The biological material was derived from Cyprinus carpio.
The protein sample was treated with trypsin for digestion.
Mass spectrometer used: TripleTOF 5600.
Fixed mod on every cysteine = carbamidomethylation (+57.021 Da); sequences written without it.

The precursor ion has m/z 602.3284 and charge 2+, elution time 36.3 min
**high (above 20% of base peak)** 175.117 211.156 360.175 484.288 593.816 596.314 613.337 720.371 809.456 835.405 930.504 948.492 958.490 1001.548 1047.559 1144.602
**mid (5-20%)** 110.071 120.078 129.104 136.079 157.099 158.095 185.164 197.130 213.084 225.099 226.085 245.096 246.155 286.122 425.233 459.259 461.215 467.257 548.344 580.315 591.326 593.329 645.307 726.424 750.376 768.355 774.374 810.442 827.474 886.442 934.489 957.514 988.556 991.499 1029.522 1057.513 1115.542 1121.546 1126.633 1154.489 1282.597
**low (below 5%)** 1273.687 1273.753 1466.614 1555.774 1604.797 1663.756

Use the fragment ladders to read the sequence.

Precursor: m/z 602.3284; charge: 2+; neutral mass: 1202.642 Da.

y ladder, starting at 19.018 for water plus a proton, read from the C-terminus:
y1 175.117: +156.099 = R
y2 246.155: +71.038 = A
y 591.326: +345.171 = unidentified residues
y 720.371: +129.045 = E
y 835.405: +115.034 = D
y 948.492: +113.087 = L/I
y 1047.559: +99.067 = V
Going from the last y ion to the whole peptide (MH+): 156.09 = R

b ions read from the N-terminal end; the starting point is a proton (1.007):
b 484.288: +483.281 = unidentified residues
b 613.337: +129.049 = E
b 726.424: +113.087 = L/I
b 827.474: +101.050 = T
Delta mass, final b ion to full peptide (MH+ minus water): 358.16 = unidentified residues

Between the cleavages of b 827.474 and y 246.155, by the precursor mass: 131.03 = M

The spectrum is assigned to RVLDELTMAR, calculated mass 1202.644 Da. Note that the steps do not separate L from I.

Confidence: secure
Matched peaks:
  593.816 precursor-NH3(2+)
  720.371 y(6)
  484.288 b(4)
  948.492 y(8)
  1001.548 a(9)
  1047.559 y(9)
  613.337 b(5)
  596.314 b(5)-NH3
  930.504 a(8)
  175.117 y(1)
  360.175 y(3)-NH3
  835.405 y(7)
  809.456 b(7)-H2O
  958.490 b(8)
  827.474 b(7)
  591.326 y(5)
  726.424 b(6)
  467.257 b(4)-NH3
  593.329 precursor-H2O(2+)
  1029.522 b(9)
  246.155 y(2)
  810.442 b(7)-NH3
  158.095 y(1)-NH3
  461.215 y(4)-NH3